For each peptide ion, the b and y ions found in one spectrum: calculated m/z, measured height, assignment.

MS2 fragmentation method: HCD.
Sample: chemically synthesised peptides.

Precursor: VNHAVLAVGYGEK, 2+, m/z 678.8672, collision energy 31
147.1128 140 y1
214.1186 60 b2
276.1554 60 y2
333.1768 360 y3
351.1775 629 b3
422.2146 509 b4
496.2402 150 y4
521.2831 280 b5
553.2617 480 y5
572.3115 999 y11++
629.3329 230 y12++
634.3671 130 b6
652.3301 290 y6
705.4042 130 b7
723.3672 410 y7
804.4727 50 b8
836.4512 619 y8
861.4941 60 b9
935.5197 719 y9
1006.5568 639 y10
1024.5575 10 b10
1081.5789 10 b11
1143.6157 100 y11
1210.6215 20 b12

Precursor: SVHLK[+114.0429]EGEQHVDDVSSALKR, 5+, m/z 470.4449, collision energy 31
175.1190 340 y1
187.1077 250 b2
208.6526 80 y3++
244.1712 140 y4++
287.6872 330 y5++
303.2139 330 y2
324.1666 579 b3
331.2032 390 y6++
340.1979 70 b5++
363.8681 20 y10+++
380.7374 220 y7++
404.7192 60 b6++
409.5544 140 y11+++
416.2980 629 y3
433.2299 40 b7++
437.2507 260 b4
438.2509 220 y8++
452.2406 90 y12+++
487.3351 539 y4
495.2548 70 y13+++
495.7644 480 y9++
514.2620 440 y14+++
530.2499 80 b13+++
545.2986 300 y10++
557.2762 160 y15+++
561.7805 30 b9++
574.3671 759 y5
613.8280 330 y11++
630.3100 50 b10++
637.9888 90 y16+++
661.3992 999 y6
675.6835 60 y17+++
737.3577 40 b12++
760.4676 90 y7
770.8893 80 y14++
794.8712 130 b13++
835.4106 80 y15++
875.4945 60 y8
990.5214 130 y9
1089.5898 40 y10

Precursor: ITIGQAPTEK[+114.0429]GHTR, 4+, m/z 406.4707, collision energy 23
175.1190 10 y1
215.1390 170 b2
276.1666 20 y2
347.1808 410 y8+++
356.6961 20 y5++
370.8599 30 y9+++
385.2445 30 b4
413.2256 10 y3
413.5461 10 y10+++
421.2174 40 y6++
432.5532 20 y11+++
470.2470 170 y4
471.7412 150 y7++
503.9305 40 y13+++
513.3031 130 b5
520.2676 999 y8++
555.7861 190 y9++
584.3402 20 b6
619.8154 30 y10++
648.3262 370 y11++
712.3849 20 y5
841.4275 20 y6
942.4752 10 y7
1039.5280 10 y8

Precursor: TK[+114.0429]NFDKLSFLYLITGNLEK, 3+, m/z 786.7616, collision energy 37
147.1128 190 y1
276.1554 180 y2
344.1928 220 b2
389.2395 220 y3
458.2358 170 b3
481.2587 70 b7++
503.2824 160 y4
524.7747 110 b8++
560.3038 509 y5
605.3042 130 b4
654.8510 60 b10++
661.3515 999 y6
720.3311 200 b5
736.3826 70 b11++
774.4356 899 y7
848.4261 140 b6
887.5197 559 y8
961.5101 160 b7
1048.5422 140 b8
1050.5830 500 y9
1163.6670 70 y10
1195.6106 120 b9
1308.6947 100 b10

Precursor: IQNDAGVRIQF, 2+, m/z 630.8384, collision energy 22
166.0863 30 y1
242.1499 619 b2
294.1448 90 y2
356.1928 80 b3
407.2289 50 y3
427.7276 10 b8++
471.2198 110 b4
484.2696 20 b9++
510.2671 10 y9++
542.2569 80 b5
548.2989 420 b10++
563.3300 250 y4
574.2964 240 y10++
599.2784 20 b6
662.3984 50 y5
698.3468 70 b7
719.4199 290 y6
790.4570 210 y7
854.4479 130 b8
905.4839 170 y8
967.5320 150 b9
1019.5269 999 y9
1095.5906 20 b10
1147.5854 20 y10

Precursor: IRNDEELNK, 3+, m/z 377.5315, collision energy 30
147.1128 370 y1
250.1348 150 b4++
261.1557 679 y2
270.1924 190 b2
374.2398 270 y3
384.2354 170 b3
499.2623 999 b4
503.2824 400 y4
509.2516 300 y8++
628.3049 390 b5

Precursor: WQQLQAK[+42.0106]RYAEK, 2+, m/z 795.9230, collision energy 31
147.1128 160 y1
276.1554 160 y2
315.1452 639 b2
347.1925 100 y3
443.2037 320 b3
510.2558 110 y4
518.2827 30 y8++
541.2987 20 b8++
556.2878 120 b4
574.8248 50 y9++
622.8304 20 b9++
638.8541 360 y10++
658.3489 50 b10++
666.3569 220 y5
684.3464 20 b5
702.8834 300 y11++
722.8702 80 b11++
755.3835 20 b6
836.4625 230 y6
907.4996 529 y7
1035.5582 739 y8
1081.5901 110 b8
1148.6422 719 y9
1244.6534 60 b9
1276.7008 999 y10
1315.6906 150 b10
1404.7594 80 y11
1444.7332 150 b11

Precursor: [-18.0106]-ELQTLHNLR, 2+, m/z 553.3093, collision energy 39
175.1190 320 y1
225.1234 210 b2
270.1561 310 y4++
288.2030 140 y2
326.6981 60 y5++
353.1819 420 b3
377.2219 40 y6++
402.2459 470 y3
441.2512 10 y7++
454.2296 170 b4
539.3049 999 y4
652.3889 420 y5
704.3726 20 b6
753.4366 519 y6
818.4155 20 b7
881.4952 60 y7

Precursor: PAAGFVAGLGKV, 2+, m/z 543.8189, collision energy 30
118.0863 60 y1
169.0972 929 b2
240.1343 420 b3
246.1812 160 y2
297.1557 180 b4
303.2027 260 y3
416.2867 70 y4
444.2242 280 b5
473.3082 270 y5
485.2794 40 b11++
543.2925 310 b6
614.3297 100 b7
643.4138 250 y7
671.3511 150 b8
784.4352 120 b9
790.4822 130 y8
841.4567 80 b10
847.5036 430 y9
918.5407 999 y10
969.5516 20 b11
989.5778 599 y11

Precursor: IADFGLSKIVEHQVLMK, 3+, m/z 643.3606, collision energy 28
147.1128 90 y1
185.1284 340 b2
278.1533 80 y2
300.1554 200 b3
391.2374 80 y3
504.2453 20 b5
618.3643 30 y5
656.3763 100 y11++
712.9183 90 y12++
741.4291 450 y13++
755.4233 70 y6
769.4223 70 b14++
814.9633 320 y14++
872.4767 999 y15++
884.4658 80 y7
907.9953 649 y16++
983.5342 80 y8
1096.6183 30 y9